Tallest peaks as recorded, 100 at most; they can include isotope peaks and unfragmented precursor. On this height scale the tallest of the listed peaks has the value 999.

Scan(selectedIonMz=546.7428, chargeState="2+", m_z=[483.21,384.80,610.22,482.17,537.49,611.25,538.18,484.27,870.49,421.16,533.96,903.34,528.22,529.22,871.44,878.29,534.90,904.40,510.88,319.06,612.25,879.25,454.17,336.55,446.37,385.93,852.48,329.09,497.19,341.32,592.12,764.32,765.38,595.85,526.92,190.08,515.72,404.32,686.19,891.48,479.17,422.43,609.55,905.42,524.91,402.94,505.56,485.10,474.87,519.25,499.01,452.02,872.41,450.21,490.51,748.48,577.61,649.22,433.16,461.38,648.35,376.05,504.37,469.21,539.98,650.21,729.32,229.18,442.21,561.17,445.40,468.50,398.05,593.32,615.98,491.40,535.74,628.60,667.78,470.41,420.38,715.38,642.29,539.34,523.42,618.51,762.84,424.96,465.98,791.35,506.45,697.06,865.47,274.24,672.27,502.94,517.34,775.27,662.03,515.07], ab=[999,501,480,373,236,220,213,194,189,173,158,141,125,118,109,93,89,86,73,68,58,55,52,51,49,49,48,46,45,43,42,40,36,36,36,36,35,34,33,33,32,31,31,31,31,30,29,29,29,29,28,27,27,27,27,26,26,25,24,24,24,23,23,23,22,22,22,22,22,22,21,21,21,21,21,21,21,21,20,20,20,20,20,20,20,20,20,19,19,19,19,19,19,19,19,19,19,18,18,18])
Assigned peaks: y3+ +PGR = 329.09 | y5+ +PG = 483.21 | y6+ +Q = 611.25 | y8+ +EY = 903.34 | b1+ +(ac)-M(ox) = 190.08 | b2+ +E = 319.06 | b3+ +Y = 482.17 | b4+ +Q = 610.22 | b6+ +PG = 764.32 | b4-H2O+ = 592.12 | a3+ = 454.17 | p-H2O++ = 537.49 | y5+ 13C = 484.27 | y6+ 13C = 612.25 | y8+ 13C = 904.40
Proposed sequence: (ac)-M(ox)EYQPGPGR
Match probability: 0.99
Modified residues: acetylation on the N-terminus and oxidation on M1; Calculated monoisotopic mass: 1091.4706 Da; Explained intensity: 45%; Bond coverage: 5 of 8; Precursor neutral mass: 1091.471 Da; Order not fixed by the main ion series: P5-G6, P7-R9

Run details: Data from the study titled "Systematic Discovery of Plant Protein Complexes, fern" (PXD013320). Sampled organism(s): Ceratopteris richardii. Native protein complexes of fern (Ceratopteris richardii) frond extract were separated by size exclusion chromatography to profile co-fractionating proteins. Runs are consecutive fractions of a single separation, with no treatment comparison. Experimental condition: run type: fraction series; material: frond extract; extract: native extract, size exclusion chromatography. Protease: trypsin. The measurements were made on Orbitrap Fusion. MS2 resolution: low (0.5 m/z tolerance).